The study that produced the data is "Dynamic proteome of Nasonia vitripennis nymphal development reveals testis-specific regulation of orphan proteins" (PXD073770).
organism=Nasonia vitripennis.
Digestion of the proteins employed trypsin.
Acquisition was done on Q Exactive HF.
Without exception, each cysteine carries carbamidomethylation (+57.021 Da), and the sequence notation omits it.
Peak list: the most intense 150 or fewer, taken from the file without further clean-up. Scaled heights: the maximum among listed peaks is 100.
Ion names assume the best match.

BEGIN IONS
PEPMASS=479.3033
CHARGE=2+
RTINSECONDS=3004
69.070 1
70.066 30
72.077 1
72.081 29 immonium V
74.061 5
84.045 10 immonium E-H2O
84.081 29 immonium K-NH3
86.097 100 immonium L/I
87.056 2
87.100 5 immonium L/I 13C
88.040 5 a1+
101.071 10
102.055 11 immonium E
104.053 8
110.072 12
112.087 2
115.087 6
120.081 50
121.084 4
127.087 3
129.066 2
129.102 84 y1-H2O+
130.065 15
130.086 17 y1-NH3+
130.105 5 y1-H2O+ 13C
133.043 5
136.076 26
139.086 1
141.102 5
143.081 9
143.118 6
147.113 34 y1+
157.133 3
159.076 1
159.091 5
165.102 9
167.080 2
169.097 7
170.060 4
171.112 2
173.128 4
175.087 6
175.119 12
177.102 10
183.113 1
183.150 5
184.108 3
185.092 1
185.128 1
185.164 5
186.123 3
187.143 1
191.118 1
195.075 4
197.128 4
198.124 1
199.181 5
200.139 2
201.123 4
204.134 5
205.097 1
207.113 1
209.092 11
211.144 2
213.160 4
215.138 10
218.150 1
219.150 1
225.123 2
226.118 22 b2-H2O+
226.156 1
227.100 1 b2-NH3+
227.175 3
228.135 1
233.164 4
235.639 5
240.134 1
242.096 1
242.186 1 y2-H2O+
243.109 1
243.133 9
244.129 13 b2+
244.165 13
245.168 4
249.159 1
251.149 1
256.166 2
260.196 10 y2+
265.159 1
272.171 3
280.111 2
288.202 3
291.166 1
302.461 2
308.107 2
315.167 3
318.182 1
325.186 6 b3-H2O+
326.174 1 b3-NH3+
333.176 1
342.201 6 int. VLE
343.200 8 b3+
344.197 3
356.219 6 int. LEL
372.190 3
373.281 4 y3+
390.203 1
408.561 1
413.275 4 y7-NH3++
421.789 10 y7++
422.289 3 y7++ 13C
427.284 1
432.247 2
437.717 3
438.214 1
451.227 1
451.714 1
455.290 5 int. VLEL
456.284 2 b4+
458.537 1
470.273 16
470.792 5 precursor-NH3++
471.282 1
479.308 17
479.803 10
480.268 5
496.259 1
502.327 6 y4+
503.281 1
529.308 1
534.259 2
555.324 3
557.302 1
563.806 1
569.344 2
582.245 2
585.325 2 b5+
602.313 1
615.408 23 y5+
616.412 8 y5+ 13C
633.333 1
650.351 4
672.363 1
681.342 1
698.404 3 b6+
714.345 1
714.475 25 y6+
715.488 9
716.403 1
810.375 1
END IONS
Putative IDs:
* DKVLELLK	99%
Calculated monoisotopic mass: 956.5906 Da
Mass error: +1.5 ppm
Bonds covered: 7 of 7
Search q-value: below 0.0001
Protein's organism: Nasonia vitripennis
Measured neutral mass: 956.592 Da